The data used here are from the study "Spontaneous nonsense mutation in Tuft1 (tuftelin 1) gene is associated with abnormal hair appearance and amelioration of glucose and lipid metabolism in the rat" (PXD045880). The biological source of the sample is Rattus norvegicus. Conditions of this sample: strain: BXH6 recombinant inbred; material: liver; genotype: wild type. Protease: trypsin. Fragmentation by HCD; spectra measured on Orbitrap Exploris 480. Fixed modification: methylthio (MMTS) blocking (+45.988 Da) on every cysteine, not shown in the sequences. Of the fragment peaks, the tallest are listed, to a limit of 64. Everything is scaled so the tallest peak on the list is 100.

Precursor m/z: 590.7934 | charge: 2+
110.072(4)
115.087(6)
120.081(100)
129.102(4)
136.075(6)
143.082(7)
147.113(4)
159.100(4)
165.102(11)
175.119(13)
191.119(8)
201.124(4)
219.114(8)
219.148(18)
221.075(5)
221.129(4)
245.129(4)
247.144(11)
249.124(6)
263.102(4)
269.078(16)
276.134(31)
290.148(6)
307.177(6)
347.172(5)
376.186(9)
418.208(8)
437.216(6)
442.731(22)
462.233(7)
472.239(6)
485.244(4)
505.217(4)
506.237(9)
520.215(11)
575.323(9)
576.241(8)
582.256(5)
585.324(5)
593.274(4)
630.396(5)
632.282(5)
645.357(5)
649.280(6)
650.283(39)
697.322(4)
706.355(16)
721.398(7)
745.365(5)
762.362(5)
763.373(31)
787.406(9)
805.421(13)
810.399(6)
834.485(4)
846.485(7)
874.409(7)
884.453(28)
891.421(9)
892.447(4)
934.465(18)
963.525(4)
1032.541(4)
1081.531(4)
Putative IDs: {"RFDSEKAGDR": 0.95}
PTMs: none
Formula: C48H77N17O18
Bonds covered: 6 of 9
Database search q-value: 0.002
Protein match: 26S proteasome regulatory subunit 6A (Psmc3, Q63569)
Protein positions: 295-304
Taxon: Rattus norvegicus
Residues whose order the peaks leave open: R1-D3, E5-K6
Peaks accounted for: y1+ (175.119), y2+ (290.148), y3+ (347.172), y4+ (418.208), y7+ (762.362), b4+ (506.237), b6+ (763.373), b8+ (891.421), b6-H2O+ (745.365), b8-NH3+ (874.409), b8-H2O++ (437.216), imm(F) (120.081)
Apparently also in the isolation window: VFEVMLATDR [z=2] - b2+ (247.144), b3+ (376.186), y4+ (462.233), y6+ (706.355), y7+ (805.421), y8+ (934.465), y9+ (1081.531)